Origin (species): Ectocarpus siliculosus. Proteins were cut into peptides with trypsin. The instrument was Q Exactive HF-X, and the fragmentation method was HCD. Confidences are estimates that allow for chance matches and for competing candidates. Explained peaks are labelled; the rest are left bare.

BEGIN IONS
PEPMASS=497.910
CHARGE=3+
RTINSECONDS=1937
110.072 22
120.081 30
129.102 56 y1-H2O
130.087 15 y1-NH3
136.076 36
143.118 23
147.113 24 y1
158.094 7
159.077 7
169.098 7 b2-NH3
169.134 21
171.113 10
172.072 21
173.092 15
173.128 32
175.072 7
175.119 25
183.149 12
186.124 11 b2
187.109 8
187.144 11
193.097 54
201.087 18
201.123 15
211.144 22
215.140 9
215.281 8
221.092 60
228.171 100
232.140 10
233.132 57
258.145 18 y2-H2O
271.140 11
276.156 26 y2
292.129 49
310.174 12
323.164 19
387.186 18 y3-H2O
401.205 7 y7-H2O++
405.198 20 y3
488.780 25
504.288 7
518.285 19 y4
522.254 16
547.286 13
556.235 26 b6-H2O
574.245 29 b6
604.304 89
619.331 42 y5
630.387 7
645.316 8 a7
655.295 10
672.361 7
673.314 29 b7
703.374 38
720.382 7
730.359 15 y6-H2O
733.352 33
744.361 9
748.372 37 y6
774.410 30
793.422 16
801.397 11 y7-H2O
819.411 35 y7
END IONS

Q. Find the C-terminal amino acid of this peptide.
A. Lysine, symbol K.

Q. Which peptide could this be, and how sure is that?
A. GKEDGSVAETLEEK
Match confidence: near certain, 99%
Runners-up: none close

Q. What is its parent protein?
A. Uncharacterized protein (Esi_0115_0031, D7FHX9), residues 5 to 18.

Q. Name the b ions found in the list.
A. b2, b6 and b7.